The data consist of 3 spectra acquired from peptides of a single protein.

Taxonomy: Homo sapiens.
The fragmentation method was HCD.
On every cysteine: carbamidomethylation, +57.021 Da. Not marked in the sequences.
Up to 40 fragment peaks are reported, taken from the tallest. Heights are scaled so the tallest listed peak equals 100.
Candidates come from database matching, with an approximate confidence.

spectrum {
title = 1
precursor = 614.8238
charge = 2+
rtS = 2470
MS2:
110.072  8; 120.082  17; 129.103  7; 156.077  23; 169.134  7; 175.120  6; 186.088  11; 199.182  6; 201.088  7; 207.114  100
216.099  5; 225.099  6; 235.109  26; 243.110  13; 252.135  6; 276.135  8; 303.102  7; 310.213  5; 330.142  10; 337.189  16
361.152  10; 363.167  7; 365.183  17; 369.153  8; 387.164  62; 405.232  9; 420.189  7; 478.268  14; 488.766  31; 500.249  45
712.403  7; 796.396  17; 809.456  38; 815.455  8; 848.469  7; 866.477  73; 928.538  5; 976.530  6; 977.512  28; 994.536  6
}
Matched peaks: 110.072 = imm(H), 120.082 = imm(F), 156.077 = y1, 186.088 = int. QG, 207.114 = a2, 225.099 = y2-H2O, 235.109 = b2, 243.110 = y2, 276.135 = int. FQ, 310.213 = int. PVL, 330.142 = y3, 363.167 = b3, 369.153 = y4-H2O, 387.164 = y4, 405.232 = y8++, 420.189 = b4, 488.766 = y10-H2O++, 500.249 = y5, 712.403 = y7, 809.456 = y8, 848.469 = y9-H2O, 866.477 = y9, 976.530 = y10-H2O, 977.512 = y10-NH3, 994.536 = y10
Best match: SFQGPVLIGSSH, probability 99%

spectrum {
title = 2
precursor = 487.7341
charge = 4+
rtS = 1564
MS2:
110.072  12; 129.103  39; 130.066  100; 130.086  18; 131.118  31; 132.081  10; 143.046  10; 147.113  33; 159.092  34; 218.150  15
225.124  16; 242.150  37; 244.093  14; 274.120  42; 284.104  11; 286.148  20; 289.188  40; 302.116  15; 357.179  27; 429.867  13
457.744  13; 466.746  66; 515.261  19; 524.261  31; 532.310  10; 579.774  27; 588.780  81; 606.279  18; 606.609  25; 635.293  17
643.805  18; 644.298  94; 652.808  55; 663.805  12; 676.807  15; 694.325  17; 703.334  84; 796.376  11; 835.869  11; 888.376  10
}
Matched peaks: 129.103 = y1-H2O, 130.086 = y1-NH3, 147.113 = y1, 159.092 = imm(W), 218.150 = y2, 225.124 = b2-NH3, 242.150 = b2, 244.093 = int. QD, 274.120 = int. DW-CO, 289.188 = y3, 302.116 = int. DW, 357.179 = b3, 457.744 = y8-H2O++, 466.746 = y8++, 515.261 = int. RDKD, 524.261 = y9++, 532.310 = y5, 579.774 = y10-H2O++, 588.780 = y10++, 643.805 = y11-H2O++, 652.808 = y11++, 694.325 = y12-H2O++, 703.334 = y12++, 796.376 = y13++
Best match: LQDWTQEDERDKDAAK, probability 99%

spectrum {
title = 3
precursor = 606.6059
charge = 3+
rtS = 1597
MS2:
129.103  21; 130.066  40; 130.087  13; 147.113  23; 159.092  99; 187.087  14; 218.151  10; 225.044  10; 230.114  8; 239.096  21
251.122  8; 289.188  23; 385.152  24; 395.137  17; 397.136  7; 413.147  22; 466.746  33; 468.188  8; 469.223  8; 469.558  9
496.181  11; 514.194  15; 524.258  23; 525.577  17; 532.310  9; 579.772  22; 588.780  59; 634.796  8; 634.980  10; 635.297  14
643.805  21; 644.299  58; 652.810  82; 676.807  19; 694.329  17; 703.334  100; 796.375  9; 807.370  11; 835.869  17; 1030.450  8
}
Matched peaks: 129.103 = y1-H2O, 130.087 = y1-NH3, 147.113 = y1, 159.092 = imm(W), 218.151 = y2, 230.114 = int. TQ, 289.188 = y3, 385.152 = a3, 395.137 = b3-H2O, 413.147 = b3, 466.746 = y8++, 469.223 = y12+++, 469.558 = y12+++ 13C, 496.181 = b4-H2O, 514.194 = b4, 524.258 = y9++, 532.310 = y5, 579.772 = y10-H2O++, 588.780 = y10++, 643.805 = y11-H2O++, 644.299 = y11-NH3++, 652.810 = y11++, 694.329 = y12-H2O++, 703.334 = y12++, 796.375 = y13++
Best match: [Gln->pyro-Glu]-QDWTQEDERDKDAAK, probability 99%

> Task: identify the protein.
Succinate--CoA ligase [ADP-forming] subunit beta, mitochondrial (SUCLA2, Q9P2R7).

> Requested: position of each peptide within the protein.
SFQGPVLIGSSH (176-187), LQDWTQEDERDKDAAK (291-306), QDWTQEDERDKDAAK (292-306).

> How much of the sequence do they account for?
28 of 463 residues covered (6%).